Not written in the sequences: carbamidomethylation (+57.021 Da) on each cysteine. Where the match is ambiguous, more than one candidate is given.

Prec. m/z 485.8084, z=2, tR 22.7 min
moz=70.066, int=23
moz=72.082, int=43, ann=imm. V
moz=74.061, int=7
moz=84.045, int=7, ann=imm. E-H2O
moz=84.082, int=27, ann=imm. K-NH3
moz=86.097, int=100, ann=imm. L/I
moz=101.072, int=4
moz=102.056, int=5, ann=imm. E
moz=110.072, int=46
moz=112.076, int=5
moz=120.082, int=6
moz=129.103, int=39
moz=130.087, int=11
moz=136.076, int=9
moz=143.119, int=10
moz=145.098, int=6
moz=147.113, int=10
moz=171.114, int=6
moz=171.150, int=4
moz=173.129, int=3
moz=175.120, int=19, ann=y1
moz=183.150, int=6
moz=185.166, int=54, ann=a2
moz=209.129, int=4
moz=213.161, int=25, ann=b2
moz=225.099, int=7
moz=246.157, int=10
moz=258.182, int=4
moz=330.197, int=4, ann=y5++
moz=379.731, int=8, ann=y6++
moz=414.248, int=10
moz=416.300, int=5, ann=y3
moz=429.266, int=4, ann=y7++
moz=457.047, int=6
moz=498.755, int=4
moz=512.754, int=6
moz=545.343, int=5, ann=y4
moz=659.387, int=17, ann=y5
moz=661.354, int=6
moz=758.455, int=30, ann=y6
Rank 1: LVVNEIKR, 99%
PTMs: none | Calculated monoisotopic mass: 969.5971 Da | Intensity explained: 58% | Cleavages seen: 6 of 7 | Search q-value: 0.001 | Taxon: Kuenenia stuttgartiensis | Order not fixed by the main ion series: I6-K7

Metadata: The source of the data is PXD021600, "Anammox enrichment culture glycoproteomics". Organisms in this study: Candidatus Kuenenia stuttgartensis and Candidatus Brocadia sapporoensis. Experimental condition: material: enrichment culture biomass. Cleaved with trypsin. Instrument: Q Exactive; fragmentation: HCD.